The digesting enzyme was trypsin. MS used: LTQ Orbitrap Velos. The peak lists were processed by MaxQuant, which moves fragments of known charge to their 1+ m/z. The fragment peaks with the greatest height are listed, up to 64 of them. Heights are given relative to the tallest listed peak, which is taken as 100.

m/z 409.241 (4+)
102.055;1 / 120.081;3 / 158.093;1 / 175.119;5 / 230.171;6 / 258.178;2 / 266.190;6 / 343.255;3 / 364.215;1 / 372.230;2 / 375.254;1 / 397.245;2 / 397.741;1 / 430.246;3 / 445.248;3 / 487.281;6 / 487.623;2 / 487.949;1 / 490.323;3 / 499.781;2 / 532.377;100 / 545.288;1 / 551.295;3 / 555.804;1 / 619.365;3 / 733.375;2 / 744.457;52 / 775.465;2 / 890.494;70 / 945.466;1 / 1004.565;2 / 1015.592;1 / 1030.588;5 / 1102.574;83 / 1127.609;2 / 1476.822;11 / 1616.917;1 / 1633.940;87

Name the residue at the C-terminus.
R, arginine.

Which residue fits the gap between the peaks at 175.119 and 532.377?
A residue mass of 357.258, that of lysine (K) with a TMT 6/10/11-plex tag, matches the observed gap of 357.258.

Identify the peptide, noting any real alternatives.
[+229.1629]-LFERDPDK[+229.1629]R
Assignment confidence: very strong

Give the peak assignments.
immonium E 102.055, immonium F 120.081, y1-NH3 158.093, y1 175.119, tag ion 230.171, y2-NH3++ 258.178, b1 343.255, y4-NH3++ 364.215, y5++ 430.246, b8+++ 487.281, b2 490.323, y6-NH3++ 499.781, y2 532.377, b3 619.365, y4 744.457, b4 775.465, b5 890.494, y6 1015.592, b7 1102.574, y7-NH3 1127.609, prec 1633.940

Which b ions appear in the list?
b1, b2, b3, b4, b5, b7 and b8.

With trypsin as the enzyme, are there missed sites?
The sequence shows 2: after R4 and K8.

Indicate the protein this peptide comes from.
Protein kinase C delta type (Prkcd, P28867), residues 580 to 588.

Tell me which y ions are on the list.
y1, y2, y4, y5 and y6.